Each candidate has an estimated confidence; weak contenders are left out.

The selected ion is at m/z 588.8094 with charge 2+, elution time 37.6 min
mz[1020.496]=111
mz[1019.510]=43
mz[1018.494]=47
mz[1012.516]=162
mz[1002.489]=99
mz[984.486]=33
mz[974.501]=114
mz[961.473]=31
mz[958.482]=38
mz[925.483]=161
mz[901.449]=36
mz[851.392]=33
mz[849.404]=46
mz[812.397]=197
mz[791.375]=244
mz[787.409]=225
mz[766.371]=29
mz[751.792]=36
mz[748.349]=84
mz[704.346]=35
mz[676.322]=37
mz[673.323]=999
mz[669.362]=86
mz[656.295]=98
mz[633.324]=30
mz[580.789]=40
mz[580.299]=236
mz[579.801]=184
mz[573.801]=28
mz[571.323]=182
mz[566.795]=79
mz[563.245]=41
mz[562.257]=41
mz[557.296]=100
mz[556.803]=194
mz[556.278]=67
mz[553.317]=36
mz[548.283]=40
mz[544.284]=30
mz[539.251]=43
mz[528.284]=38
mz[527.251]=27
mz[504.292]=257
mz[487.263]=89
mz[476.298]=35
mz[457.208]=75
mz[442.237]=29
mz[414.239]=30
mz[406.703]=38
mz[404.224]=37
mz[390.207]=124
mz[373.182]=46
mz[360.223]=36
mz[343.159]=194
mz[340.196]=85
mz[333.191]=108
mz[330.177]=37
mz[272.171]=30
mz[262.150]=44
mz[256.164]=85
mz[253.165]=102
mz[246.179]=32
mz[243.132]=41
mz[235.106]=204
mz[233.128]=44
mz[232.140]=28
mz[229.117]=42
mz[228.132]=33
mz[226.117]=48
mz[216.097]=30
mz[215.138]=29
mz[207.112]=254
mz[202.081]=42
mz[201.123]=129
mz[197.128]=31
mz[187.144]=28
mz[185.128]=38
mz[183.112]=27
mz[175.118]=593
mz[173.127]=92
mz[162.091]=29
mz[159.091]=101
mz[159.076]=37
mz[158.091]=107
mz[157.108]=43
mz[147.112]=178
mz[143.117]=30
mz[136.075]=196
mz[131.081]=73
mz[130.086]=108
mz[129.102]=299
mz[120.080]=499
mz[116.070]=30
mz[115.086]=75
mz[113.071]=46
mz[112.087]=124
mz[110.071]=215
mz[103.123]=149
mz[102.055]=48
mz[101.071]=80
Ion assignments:
102.055	imm E
112.087	imm R-NH3
120.080	imm F
157.108	y1-H2O
158.091	y1-NH3
173.127	internal SI-CO
175.118	y1
183.112	internal SI-H2O
201.123	internal SI
207.112	a2
216.097	internal NT
235.106	b2
330.177	b3-H2O
373.182	y3-NH3
390.207	y3
406.703	y7-NH3 2+
476.298	a4
487.263	b4-NH3
504.292	b4
579.801	p-H2O 2+
580.299	p-NH3 2+
656.295	y6-NH3
673.323	y6
787.409	b7
812.397	y7-NH3
901.449	b8
925.483	y8-NH3
974.501	a9
984.486	b9-H2O
1002.489	b9
1012.516	y9-NH3
Top hit: FSIRPGENTR, fairly confident
Modified residues: none
Formula: C50H81N17O16
Intensity explained: 52%
Order not shown by the fragments: F1-S2, I3-R4, P5-E7

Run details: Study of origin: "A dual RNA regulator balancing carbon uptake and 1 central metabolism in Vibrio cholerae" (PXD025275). Source species: Vibrio cholerae O1 biovar El Tor str. N16961. The sample: material: cell lysate immunoprecipitate; genotype: wild type with SPA-tagged vcdP over-expression plasmid; treatment: anti-FLAG pull-down; medium: LB; time: mid-log phase. Proteins were cut into peptides with trypsin. The fragmentation method was HCD, and the measurements were made on Q Exactive Plus.